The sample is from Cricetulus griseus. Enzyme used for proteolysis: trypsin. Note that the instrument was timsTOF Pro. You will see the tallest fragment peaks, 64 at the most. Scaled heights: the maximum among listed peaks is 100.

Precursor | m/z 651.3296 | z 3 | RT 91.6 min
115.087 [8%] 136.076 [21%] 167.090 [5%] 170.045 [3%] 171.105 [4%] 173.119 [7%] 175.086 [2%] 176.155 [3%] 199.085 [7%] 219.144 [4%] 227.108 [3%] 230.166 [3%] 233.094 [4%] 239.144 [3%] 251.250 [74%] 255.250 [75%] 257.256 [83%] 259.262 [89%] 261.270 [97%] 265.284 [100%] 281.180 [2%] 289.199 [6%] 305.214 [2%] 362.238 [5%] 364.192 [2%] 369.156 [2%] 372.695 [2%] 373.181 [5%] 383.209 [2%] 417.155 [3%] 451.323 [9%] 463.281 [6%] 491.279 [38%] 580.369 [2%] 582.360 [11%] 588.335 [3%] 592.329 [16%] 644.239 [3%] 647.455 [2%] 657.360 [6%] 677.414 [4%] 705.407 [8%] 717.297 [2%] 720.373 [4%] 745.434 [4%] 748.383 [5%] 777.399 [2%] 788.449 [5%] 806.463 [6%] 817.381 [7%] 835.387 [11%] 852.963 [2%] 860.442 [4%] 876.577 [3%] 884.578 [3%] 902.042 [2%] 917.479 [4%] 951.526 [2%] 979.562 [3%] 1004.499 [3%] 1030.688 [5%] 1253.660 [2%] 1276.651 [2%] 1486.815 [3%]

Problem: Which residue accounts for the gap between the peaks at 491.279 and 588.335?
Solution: Between the peaks lies a gap of 97.056, matching proline (P), for which the residue mass is 97.053.

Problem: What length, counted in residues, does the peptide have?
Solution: A total of 12 residues.

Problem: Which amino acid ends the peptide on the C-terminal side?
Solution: K, that is, lysine.

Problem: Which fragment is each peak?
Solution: 451.323 [y1 +K[TMTpro]], 582.360 [y2 +M], 745.434 [y3 +Y], 860.442 [y4 +D], 917.479 [y5 +G], 1004.499 [y6 +S], 362.238 [b1 +[TMTpro]-G], 491.279 [b2 +E], 588.335 [b3 +P], 835.387 [b5 +C[Carbamidomethyl]S], 817.381 [b5-H2O], 463.281 [a2], 136.076 [imm Y], 305.214 [whole tag]

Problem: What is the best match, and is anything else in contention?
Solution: [TMTpro]-GEPC[Carbamidomethyl]SLSGDYMK[TMTpro]
Certainty: very high

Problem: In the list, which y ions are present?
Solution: y1, y2, y3, y4, y5 and y6.